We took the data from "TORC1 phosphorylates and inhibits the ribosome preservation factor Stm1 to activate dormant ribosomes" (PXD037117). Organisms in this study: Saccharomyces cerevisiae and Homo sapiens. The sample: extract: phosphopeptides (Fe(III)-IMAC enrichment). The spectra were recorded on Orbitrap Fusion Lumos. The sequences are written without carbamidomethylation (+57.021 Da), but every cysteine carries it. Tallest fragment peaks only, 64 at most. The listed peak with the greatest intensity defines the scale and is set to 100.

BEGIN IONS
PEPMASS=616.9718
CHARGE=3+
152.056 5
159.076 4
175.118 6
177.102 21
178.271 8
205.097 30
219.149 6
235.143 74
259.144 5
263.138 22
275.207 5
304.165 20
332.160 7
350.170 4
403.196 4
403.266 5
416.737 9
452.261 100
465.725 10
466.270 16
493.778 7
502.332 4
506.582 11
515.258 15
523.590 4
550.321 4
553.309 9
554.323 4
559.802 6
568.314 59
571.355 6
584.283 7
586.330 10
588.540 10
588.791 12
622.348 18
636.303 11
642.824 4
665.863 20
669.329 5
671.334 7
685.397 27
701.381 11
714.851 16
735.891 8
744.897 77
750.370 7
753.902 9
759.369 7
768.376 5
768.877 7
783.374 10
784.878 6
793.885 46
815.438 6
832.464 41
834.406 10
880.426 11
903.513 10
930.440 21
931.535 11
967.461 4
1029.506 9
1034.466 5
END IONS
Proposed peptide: YVSASGSIT[+79.9663]PPRPPPSR (very strong, 98%)
PTMs: phosphorylation on T9
Precursor error: +0.2 ppm
Share of listed intensity explained: 49%
Bond coverage: 8 of 16
Observed mass: 1847.894 Da
Fragment annotation: 159.076: internal-SA, 175.118: y1, 235.143: a2, 263.138: b2, 332.160: b3-18, 350.170: b3, 403.196: b4-18, 452.261: y8^2+, 493.778: y9-98^2+, 550.321: y10-98^2+, 553.309: y5, 622.348: y12-98^2+, 642.824: y11^2+, 665.863: y13-98^2+, 671.334: y12^2+, 701.381: y14-98^2+, 714.851: y13^2+, 744.897: y15-98^2+, 750.370: y14^2+, 784.878: y15-18^2+, 793.885: y15^2+, 834.406: y16-18^2+, 903.513: y8